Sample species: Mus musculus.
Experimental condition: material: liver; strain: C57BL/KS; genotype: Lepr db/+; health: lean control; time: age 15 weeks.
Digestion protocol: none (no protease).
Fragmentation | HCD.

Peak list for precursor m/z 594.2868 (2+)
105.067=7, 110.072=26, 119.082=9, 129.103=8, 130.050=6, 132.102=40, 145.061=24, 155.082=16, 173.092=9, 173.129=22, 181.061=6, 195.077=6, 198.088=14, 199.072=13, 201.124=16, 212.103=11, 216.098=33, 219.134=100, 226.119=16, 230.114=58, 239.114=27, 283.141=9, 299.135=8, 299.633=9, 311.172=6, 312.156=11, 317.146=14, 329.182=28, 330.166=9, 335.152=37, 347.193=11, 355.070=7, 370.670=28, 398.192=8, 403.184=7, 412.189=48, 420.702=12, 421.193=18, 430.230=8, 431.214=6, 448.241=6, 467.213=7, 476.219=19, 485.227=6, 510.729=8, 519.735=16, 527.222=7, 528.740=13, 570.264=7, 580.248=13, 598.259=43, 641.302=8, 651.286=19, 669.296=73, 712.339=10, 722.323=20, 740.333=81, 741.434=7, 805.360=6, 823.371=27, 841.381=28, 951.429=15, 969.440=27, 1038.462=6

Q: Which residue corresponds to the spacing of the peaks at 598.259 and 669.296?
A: Peak-to-peak difference 71.037; matches alanine (A), residue mass 71.037.

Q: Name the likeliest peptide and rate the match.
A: HTGSSGAAATQSL - 99%

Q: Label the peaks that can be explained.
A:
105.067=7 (n/a), 110.072=26 (H immonium), 119.082=9 (n/a), 129.103=8 (n/a), 130.050=6 (n/a), 132.102=40 (y1), 145.061=24 (int GS), 155.082=16 (int AT-H2O), 173.092=9 (int AT), 173.129=22 (n/a), 181.061=6 (n/a), 195.077=6 (n/a), 198.088=14 (int QS-H2O), 199.072=13 (n/a), 201.124=16 (y2-H2O), 212.103=11 (int TQ-H2O), 216.098=33 (int QS), 219.134=100 (y2), 226.119=16 (n/a), 230.114=58 (int TQ), 239.114=27 (b2), 283.141=9 (n/a), 299.135=8 (int TQS-H2O), 299.633=9 (b7^2), 311.172=6 (n/a), 312.156=11 (n/a), 317.146=14 (int TQS), 329.182=28 (y3-H2O), 330.166=9 (y3-NH3), 335.152=37 (b8^2), 347.193=11 (y3), 355.070=7 (n/a), 370.670=28 (b9^2), 398.192=8 (n/a), 403.184=7 (n/a), 412.189=48 (b10-H2O^2), 420.702=12 (n/a), 421.193=18 (b10^2), 430.230=8 (y4-H2O), 431.214=6 (y4-NH3), 448.241=6 (y4), 467.213=7 (n/a), 476.219=19 (b11-H2O^2), 485.227=6 (b11^2), 510.729=8 (n/a), 519.735=16 (b12-H2O^2), 527.222=7 (b6), 528.740=13 (b12^2), 570.264=7 (a7), 580.248=13 (b7-H2O), 598.259=43 (b7), 641.302=8 (a8), 651.286=19 (b8-H2O), 669.296=73 (b8), 712.339=10 (a9), 722.323=20 (b9-H2O), 740.333=81 (b9), 741.434=7 (n/a), 805.360=6 (n/a), 823.371=27 (b10-H2O), 841.381=28 (b10), 951.429=15 (b11-H2O), 969.440=27 (b11), 1038.462=6 (b12-H2O)

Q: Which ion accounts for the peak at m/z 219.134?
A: Ion y2 is the peak at m/z 219.134: the last 2 residues (SL), charge 1+.